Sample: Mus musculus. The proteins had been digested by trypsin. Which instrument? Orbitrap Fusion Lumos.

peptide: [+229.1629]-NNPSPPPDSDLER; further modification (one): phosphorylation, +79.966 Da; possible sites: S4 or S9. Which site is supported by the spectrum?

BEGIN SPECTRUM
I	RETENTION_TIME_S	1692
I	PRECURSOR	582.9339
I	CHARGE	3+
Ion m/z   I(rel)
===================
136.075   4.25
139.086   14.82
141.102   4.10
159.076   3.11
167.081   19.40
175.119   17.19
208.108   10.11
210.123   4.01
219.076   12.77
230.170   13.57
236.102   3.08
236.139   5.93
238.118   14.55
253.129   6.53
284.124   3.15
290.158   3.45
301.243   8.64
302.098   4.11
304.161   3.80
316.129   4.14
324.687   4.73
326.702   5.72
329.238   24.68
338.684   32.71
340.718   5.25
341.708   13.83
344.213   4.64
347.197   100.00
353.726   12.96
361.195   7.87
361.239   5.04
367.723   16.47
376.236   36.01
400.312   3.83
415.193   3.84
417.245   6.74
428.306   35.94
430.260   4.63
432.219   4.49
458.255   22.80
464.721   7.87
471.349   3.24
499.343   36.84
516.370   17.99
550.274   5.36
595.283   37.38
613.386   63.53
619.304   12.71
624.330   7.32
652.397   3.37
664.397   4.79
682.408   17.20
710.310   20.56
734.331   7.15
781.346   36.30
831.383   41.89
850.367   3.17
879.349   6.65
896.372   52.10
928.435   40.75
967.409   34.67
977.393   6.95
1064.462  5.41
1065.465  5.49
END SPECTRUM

ion(s): y5 at 619.304, y7 at 831.383 and y8 at 928.435 | fits: S4 | does not fit: S9. Answer: S4 ([+229.1629]-NNPS[+79.9663]PPPDSDLER).

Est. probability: 99%
Assigned peaks: 175.119: y1, 230.170: whole tag, 304.161: y2, 344.213: b1, 417.245: y3, 430.260: a2, 458.255: b2, 464.721: y8²⁺, 550.274: precursor-H3PO4³⁺, 619.304: y5, 624.330: b4-H3PO4, 734.331: y6, 831.383: y7, 928.435: y8